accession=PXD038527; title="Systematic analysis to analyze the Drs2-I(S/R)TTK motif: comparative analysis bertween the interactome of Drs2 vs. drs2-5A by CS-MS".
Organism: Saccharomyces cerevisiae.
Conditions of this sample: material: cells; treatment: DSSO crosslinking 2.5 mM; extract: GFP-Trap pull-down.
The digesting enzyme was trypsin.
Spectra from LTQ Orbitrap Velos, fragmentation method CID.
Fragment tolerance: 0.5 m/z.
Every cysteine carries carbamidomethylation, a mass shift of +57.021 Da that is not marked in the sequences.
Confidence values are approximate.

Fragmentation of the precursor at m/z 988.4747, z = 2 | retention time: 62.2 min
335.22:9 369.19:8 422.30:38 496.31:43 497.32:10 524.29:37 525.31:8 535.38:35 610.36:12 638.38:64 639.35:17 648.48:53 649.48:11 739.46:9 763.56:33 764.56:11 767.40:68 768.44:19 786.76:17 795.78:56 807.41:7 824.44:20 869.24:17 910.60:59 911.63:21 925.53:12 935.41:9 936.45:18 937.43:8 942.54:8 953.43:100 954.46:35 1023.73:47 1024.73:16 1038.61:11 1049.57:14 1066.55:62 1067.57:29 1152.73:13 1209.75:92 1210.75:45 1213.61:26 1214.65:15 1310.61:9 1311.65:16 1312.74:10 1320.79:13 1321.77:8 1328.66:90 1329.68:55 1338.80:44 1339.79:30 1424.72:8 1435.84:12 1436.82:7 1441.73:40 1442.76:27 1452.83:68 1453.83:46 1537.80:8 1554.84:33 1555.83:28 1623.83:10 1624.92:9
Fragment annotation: y3 +TSK (335.22) | y4 +S (422.30) | y5 +L (535.38) | y6 +I (648.48) | y7 +D (763.56) | y8 +F (910.60) | y9 +I (1023.73) | y10 +E (1152.73) | y11 +G (1209.75) | y12 +E (1338.80) | y13 +N (1452.83) | y14++ +H (795.78) | y15++ +F (869.24) | b4 (524.29) | b5 +N (638.38) | b6 +E (767.40) | b7 +G (824.44) | b8 +E (953.43) | b9 +I (1066.55) | b10 +F (1213.61) | b11 +D (1328.66) | b12 +I (1441.73) | b13 +L (1554.84) | y12-H2O (1320.79) | y13-NH3 (1435.84) | b3-H2O (369.19) | b7-NH3 (807.41) | b8-H2O (935.41) | b8-NH3 (936.45) | b9-NH3 (1049.57) | b11-H2O (1310.61) | b11-NH3 (1311.65) | b12-NH3 (1424.72) | b13-NH3 (1537.80) | b14-H2O (1623.83) | a4 (496.31) | a5 (610.36) | a6 (739.46) | a8 (925.53) | a9 (1038.61) | b4 isotope (525.31) | b5 isotope (639.35) | y6 isotope (649.48) | y7 isotope (764.56) | b6 isotope (768.44) | y8 isotope (911.63) | b8-NH3 isotope (937.43) | b8 isotope (954.46) | y9 isotope (1024.73) | b9 isotope (1067.57) | y11 isotope (1210.75) | b10 isotope (1214.65) | b11-NH3 isotope (1312.74) | b11 isotope (1329.68) | y12 isotope (1339.79) | y13-NH3 isotope (1436.82) | b12 isotope (1442.76) | y13 isotope (1453.83) | b13 isotope (1555.83) | b14-H2O isotope (1624.92)
ID: (-17.03)-QQFHNEGEIFDILSTSK (99%)
Formula: C88H130N22O30; Precursor mass error: +1.3 ppm; Intensity explained: 98%; Backbone bonds with an ion: 13 of 16